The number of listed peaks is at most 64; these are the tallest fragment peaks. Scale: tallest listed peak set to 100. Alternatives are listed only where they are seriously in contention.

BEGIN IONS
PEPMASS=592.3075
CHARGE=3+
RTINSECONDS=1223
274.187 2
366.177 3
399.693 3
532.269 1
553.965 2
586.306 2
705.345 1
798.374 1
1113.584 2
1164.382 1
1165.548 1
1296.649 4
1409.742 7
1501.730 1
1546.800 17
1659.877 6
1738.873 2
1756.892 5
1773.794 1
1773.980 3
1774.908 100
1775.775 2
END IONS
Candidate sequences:
- DLHLLQKEHEEEVR | 0.99
PTMs: none; Theoretical neutral mass: 1773.9010 Da; Precursor mass error: -0.2 ppm; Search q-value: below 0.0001; Organism: Bos taurus; Measured neutral mass: 1773.901 Da
Assigned peaks: [(274.187, "y2+"), (366.177, "b3+"), (399.693, "y6++"), (532.269, "y4+"), (553.965, "y13+++"), (586.306, "p-H2O+++"), (798.374, "y6+"), (1165.548, "y9-H2O+"), (1296.649, "y10+"), (1409.742, "y11+"), (1501.730, "b12+"), (1546.800, "y12+"), (1659.877, "y13+"), (1774.908, "p+")]

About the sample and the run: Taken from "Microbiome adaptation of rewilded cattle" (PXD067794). The sample was prepared from Bos taurus. Sample conditions: material: feces; setting: rewilded free-ranging herd, forest and coastal foraging; extract: microbial cell protein, in-gel tryptic digest. Proteins were proteolysed with trypsin. Mass spectrometer used: timsTOF Pro.